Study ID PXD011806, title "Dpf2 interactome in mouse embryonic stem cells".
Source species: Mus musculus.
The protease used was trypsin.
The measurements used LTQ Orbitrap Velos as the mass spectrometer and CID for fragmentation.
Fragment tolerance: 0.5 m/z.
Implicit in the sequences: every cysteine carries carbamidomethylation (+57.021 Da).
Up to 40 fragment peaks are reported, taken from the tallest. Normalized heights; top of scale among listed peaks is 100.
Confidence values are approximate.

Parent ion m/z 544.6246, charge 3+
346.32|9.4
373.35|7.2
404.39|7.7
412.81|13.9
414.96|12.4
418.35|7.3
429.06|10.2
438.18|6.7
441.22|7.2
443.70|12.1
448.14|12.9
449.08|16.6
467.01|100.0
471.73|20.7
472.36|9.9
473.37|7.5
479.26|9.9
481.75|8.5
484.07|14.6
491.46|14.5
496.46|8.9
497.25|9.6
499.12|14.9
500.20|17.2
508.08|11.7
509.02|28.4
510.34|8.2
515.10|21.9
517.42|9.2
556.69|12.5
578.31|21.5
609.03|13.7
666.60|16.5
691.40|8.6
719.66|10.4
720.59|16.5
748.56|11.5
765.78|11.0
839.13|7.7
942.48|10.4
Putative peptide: GHVKLSDFGLCTGLK (confidence 0.90)
Mods: only the fixed ones; Chemical formula: C72H118N20O21S; Explained intensity: 21%; Bonds covered: 6 of 14
Identified fragments: 418.35 y4 | 578.31 y5 | 691.40 y6 | 748.56 y7 | 448.14 y8(2+) | 719.66 y13(2+) | 471.73 b9(2+) | 404.39 b4-H2O | 517.42 b5-H2O | 346.32 y6(2+) or b10-H2O(3+)